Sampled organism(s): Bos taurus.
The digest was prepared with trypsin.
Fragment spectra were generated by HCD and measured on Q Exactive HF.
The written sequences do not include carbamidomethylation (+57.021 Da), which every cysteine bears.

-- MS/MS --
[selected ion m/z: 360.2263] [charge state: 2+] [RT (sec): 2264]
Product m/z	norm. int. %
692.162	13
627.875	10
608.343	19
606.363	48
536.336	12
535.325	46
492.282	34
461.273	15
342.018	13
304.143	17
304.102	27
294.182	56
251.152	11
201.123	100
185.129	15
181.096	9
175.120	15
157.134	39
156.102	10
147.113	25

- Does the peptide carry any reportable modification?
  No reportable modification.

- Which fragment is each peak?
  {"147.11": "y1", "294.18": "y2", "535.33": "y5", "606.36": "y6", "185.13": "b2", "157.13": "a2"}

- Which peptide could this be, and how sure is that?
  IAAGIFK [very strong]